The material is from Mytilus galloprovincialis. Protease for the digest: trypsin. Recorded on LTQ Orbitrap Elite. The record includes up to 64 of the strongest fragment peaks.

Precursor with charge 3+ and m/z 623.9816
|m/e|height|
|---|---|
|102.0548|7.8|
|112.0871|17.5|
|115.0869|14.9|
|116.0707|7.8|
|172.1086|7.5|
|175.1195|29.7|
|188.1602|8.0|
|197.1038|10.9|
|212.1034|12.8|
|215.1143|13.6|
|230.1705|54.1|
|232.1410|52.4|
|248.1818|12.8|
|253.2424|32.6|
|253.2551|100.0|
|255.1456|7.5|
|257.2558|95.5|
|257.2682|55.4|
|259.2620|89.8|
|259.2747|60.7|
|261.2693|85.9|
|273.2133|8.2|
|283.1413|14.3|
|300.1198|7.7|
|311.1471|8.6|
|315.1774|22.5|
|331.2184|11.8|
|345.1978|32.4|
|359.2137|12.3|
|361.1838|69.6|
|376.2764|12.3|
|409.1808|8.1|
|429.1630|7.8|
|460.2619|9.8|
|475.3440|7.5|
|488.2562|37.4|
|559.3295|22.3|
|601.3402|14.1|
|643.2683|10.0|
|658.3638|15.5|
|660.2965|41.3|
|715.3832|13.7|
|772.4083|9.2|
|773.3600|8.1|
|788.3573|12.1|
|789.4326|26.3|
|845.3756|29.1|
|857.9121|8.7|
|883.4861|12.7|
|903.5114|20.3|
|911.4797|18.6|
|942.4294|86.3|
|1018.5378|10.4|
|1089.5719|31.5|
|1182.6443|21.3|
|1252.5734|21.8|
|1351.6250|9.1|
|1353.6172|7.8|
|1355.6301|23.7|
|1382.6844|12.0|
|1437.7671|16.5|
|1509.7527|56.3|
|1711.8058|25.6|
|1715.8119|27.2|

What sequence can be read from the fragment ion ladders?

Since the precursor at m/z 623.9816 has charge 3+, its neutral mass is 1868.923 Da.

y fragments, read from the C-terminus, starting with one water and one proton (19.018):
y1 175.1195: +156.1017 = R
y2 232.1410: +57.0215 = G
y3 361.1838: +129.0428 = E
y(n) 660.2965: +299.1127 = a gap, not read here
y(n) 788.3573: +128.0608 = perhaps Q, or A + G (order unknown)
y(n) 845.3756: +57.0183 = G
y(n) 942.4294: +97.0538 = P
y(n) 1382.6844: +440.2550 = a gap, not read here
Whole peptide (MH+) minus the last y ion: 487.25 = possibly E + E, after taking off the terminal +229.16

b ladder as read from the N-terminus, with a proton (1.007) as the base:
b1 359.2137: +358.2064 = E with the terminal +229.16
b2 488.2562: +129.0425 = E
b3 601.3402: +113.0840 = L/I
b4 658.3638: +57.0236 = G
b5 715.3832: +57.0194 = G
b6 772.4083: +57.0251 = G
b(n) 1509.7527: +737.3444 = a gap, not read here
Subtract the last b ion from the whole peptide (MH+, less water): 342.17 = perhaps R + W (order unknown)

Between the cleavages of b 772.4083 and y 942.4294, by the precursor mass: 156.10 = R

Reading, N- to C-terminus: [TMT6plex]-EELGGGRPG<128.0608><299.1127>EGR (unresolved stretches are given as masses). Any L could be I.

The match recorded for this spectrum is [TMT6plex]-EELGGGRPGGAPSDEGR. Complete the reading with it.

Gap 128.0608 -> GA (128.059)
Gap 299.1127 -> PSD (299.112)
Its calculated mass is 1868.918 Da, and the precursor gives 1868.923.

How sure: 99%
Assigned peaks: [(942.4294, "y10"), (361.1838, "y3"), (1509.7527, "b14"), (230.1705, "tag ion"), (232.1410, "y2"), (660.2965, "y6"), (488.2562, "b2"), (175.1195, "y1"), (845.3756, "y9"), (1252.5734, "y14-NH3"), (911.4797, "b7-NH3"), (112.0871, "imm(R-NH3)"), (658.3638, "b4"), (283.1413, "internal-PGGA"), (601.3402, "b3"), (715.3832, "b5"), (215.1143, "y2-NH3"), (212.1034, "internal-PGG"), (359.2137, "b1"), (788.3573, "y8"), (1382.6844, "y15"), (331.2184, "a1"), (643.2683, "y6-NH3"), (460.2619, "a2"), (772.4083, "b6"), (102.0548, "imm(E)"), (429.1630, "internal-PSDE"), (300.1198, "internal-PSD")]